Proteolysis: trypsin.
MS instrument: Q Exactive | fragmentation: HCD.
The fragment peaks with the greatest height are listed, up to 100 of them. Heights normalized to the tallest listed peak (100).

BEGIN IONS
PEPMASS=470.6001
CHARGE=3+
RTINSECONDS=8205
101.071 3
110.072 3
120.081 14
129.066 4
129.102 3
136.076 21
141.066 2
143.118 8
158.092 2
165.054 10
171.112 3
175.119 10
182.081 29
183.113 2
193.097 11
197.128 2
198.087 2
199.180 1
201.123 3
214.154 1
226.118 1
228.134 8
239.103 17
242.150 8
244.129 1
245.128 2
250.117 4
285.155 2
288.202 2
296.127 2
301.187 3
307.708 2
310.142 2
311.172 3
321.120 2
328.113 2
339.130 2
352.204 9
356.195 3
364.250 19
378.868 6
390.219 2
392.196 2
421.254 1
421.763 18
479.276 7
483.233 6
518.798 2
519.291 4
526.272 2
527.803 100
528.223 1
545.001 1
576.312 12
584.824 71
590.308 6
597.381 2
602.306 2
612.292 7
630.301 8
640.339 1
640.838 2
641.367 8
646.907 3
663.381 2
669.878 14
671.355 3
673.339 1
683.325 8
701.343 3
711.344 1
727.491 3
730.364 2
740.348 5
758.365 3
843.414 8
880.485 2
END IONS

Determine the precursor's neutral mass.
1408.778 Da. Working: subtract the proton mass 1.00728 from the m/z, then multiply by 3.

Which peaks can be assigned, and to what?
175.119: y1 | 307.708: y5^2+ | 727.491: y6 | 364.250: y6^2+ | 421.763: y7^2+ | 479.276: y8^2+ | 527.803: y9^2+ | 584.824: y10^2+ | 390.219: y10^3+ | 641.367: y11^2+ | 669.878: y12^2+ | 129.066: b2 | 242.150: b3 | 356.195: b4 | 158.092: y1-NH3 | 597.381: y5-NH3 | 518.798: y9-H2O^2+ | 519.291: y9-NH3^2+ | 576.312: y10-NH3^2+ | 101.071: a2 | 214.154: a3 | 143.118: internal GI-CO | 171.112: internal GI | 228.134: internal IN | 285.155: internal GIN | 328.113: internal PDD

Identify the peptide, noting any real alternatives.
AGINPDDLAVIRR
Certainty: 0.99